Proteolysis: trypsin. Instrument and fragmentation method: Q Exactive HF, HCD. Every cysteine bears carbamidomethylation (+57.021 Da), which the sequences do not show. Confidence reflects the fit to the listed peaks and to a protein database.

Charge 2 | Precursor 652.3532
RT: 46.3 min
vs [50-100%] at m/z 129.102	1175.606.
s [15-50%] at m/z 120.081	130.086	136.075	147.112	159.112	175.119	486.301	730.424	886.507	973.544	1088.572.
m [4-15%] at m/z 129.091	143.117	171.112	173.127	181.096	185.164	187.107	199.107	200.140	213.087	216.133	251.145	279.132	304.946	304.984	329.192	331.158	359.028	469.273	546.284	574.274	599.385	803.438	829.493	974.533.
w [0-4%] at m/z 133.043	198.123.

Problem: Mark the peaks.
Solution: y(1) +R = 175.119, y(4) +PTL = 486.301, y(5) +L = 599.385, y(6) +M = 730.424, y(7) +V = 829.493, y(8) +G = 886.507, y(9) +S = 973.544, y(10) +D = 1088.572, y(11) +S = 1175.606, b(2) +KS = 216.133, b(3) +D = 331.158, y(4)-17 = 469.273, b(2)-18 = 198.123, b(2)-17 = 199.107, b(6)-17^2 = 279.132

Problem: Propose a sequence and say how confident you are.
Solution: KSDSGVMLPTLR
ID confidence: confident

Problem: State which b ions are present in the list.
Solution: b2 and b3.

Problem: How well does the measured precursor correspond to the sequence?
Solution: The theoretical value, m/z 652.3556, yields a relative error of -3.6 ppm.